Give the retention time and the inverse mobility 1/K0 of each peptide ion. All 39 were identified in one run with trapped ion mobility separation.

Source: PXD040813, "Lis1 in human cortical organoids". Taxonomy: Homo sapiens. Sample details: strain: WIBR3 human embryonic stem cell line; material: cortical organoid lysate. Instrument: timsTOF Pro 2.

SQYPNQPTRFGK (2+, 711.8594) RT 15.8 min; 1/K0 = 0.940
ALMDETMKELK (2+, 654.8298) RT 41.1 min; 1/K0 = 0.956
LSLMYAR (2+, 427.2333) RT 35.8 min; 1/K0 = 0.778
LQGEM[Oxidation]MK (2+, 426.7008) RT 6.4 min; 1/K0 = 0.729
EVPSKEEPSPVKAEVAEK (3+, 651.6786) RT 19.3 min; 1/K0 = 0.851
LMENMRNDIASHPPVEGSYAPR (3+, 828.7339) RT 43.2 min; 1/K0 = 0.955
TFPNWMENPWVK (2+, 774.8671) RT 72.1 min; 1/K0 = 0.983
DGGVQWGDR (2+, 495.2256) RT 20.6 min; 1/K0 = 0.768
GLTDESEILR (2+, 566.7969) RT 41.9 min; 1/K0 = 0.856
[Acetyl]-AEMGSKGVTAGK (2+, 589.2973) RT 15.5 min; 1/K0 = 0.914
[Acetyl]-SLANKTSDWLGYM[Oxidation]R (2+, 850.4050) RT 50.3 min; 1/K0 = 1.066
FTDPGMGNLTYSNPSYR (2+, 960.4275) RT 49.9 min; 1/K0 = 1.082
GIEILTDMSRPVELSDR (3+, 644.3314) RT 61.8 min; 1/K0 = 0.817
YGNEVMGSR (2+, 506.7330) RT 13.0 min; 1/K0 = 0.787
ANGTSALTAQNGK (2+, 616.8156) RT 8.7 min; 1/K0 = 0.882
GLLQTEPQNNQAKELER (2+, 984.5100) RT 31.5 min; 1/K0 = 1.116
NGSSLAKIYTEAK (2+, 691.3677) RT 25.8 min; 1/K0 = 0.986
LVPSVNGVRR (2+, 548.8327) RT 18.3 min; 1/K0 = 0.870
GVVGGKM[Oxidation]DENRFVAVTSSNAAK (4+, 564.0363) RT 28.4 min; 1/K0 = 0.827
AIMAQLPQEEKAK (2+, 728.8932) RT 26.6 min; 1/K0 = 0.992
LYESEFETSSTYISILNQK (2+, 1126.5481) RT 69.1 min; 1/K0 = 1.234
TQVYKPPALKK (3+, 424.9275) RT 13.5 min; 1/K0 = 0.702
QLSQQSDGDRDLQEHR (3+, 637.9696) RT 9.4 min; 1/K0 = 0.850
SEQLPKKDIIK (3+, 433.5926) RT 14.7 min; 1/K0 = 0.708
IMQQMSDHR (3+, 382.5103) RT 8.1 min; 1/K0 = 0.669
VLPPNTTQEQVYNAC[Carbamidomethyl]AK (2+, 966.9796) RT 34.1 min; 1/K0 = 1.106
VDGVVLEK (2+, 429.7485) RT 22.5 min; 1/K0 = 0.746
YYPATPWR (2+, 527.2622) RT 38.6 min; 1/K0 = 0.811
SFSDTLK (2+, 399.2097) RT 19.0 min; 1/K0 = 0.714
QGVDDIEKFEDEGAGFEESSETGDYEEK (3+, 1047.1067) RT 58.2 min; 1/K0 = 0.967
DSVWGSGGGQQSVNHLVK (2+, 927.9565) RT 38.3 min; 1/K0 = 1.080
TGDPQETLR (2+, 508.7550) RT 11.8 min; 1/K0 = 0.775
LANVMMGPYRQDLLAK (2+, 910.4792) RT 52.9 min; 1/K0 = 1.135
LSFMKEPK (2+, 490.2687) RT 21.8 min; 1/K0 = 0.844
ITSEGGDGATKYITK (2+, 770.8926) RT 20.5 min; 1/K0 = 1.009
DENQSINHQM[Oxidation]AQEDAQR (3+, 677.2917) RT 9.6 min; 1/K0 = 0.811
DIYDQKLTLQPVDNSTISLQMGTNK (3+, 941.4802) RT 65.4 min; 1/K0 = 0.975
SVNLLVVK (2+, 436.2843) RT 42.0 min; 1/K0 = 0.762
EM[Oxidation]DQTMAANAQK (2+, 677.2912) RT 8.2 min; 1/K0 = 0.910